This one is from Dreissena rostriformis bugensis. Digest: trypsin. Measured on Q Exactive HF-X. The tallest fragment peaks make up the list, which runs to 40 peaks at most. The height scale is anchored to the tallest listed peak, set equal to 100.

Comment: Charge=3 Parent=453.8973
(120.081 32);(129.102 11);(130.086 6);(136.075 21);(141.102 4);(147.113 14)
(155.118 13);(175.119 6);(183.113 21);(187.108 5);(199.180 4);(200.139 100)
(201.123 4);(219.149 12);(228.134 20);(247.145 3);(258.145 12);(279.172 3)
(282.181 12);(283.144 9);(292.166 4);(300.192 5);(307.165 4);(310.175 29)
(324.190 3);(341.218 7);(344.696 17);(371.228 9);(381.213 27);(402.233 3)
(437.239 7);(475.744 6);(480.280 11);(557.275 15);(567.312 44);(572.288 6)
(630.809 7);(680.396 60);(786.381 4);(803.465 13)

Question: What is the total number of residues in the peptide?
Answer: 11 amino acid residues.

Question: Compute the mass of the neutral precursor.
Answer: It is 1358.670 Da, since (m/z − 1.00728) × 3 gives that value.

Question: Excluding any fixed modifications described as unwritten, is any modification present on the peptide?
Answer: None to report.

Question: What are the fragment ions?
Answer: 175.119 = y1, 344.696 = y6++, 475.744 = y8++, 630.809 = y10++, 247.145 = b2, 557.275 = b4, 572.288 = y5-NH3, 786.381 = y7-NH3, 219.149 = a2, 120.081 = F immonium, 136.075 = Y immonium

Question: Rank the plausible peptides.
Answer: VFYFDVGSNRR (near certain)

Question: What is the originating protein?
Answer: Pur-alpha (DPMN_006504, A0A9D4MUA2, Dreissena polymorpha), residues 194 to 204.

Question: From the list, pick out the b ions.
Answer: b2 and b4.

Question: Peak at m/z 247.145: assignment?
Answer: The m/z 247.145 peak is b2, meaning the first 2 residues (VF), charge 1+.

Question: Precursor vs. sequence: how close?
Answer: m/z (calc) = 453.8983; error = -2.2 ppm.